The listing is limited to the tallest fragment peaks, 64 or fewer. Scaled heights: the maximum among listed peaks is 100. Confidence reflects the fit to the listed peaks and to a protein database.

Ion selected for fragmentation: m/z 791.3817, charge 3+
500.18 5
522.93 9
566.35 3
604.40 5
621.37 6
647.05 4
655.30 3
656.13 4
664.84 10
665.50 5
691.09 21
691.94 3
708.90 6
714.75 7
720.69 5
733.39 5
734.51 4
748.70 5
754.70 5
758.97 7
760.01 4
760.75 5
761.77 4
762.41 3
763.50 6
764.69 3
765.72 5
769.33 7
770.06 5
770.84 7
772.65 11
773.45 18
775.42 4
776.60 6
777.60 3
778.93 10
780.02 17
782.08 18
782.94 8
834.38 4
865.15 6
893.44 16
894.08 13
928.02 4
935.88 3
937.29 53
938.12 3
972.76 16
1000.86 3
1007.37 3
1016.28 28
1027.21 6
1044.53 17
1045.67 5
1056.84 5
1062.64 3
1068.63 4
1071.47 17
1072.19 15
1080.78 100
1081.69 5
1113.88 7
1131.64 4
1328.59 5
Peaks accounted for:
- y5, 604.40
- y6, 733.39
- y9, 1044.53
- y9²⁺, 522.93
- y10, 1131.64
- y15²⁺, 865.15
- y16²⁺, 893.44
- y17²⁺, 937.29
- y18²⁺, 972.76
- y19²⁺, 1016.28
- y20²⁺, 1080.78
- b5, 500.18
- b13, 1328.59
- b13²⁺, 664.84
- y20-H2O²⁺, 1071.47
- y9+i, 1045.67
Suggested sequence: VIESASGDAQNFSPLTETELNK, carrying a sodium ion in place of a proton (+21.982 Da) at an undetermined site (fairly confident)
Measured neutral mass: 2371.123 Da

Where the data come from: Species listed for the study: Bathymodiolus thermophilus and Bathymodiolus azoricus. Sample conditions: material: gill tissue. Proteins were cut into peptides with trypsin. Fragments were measured at unit resolution, so match them within 0.5 m/z.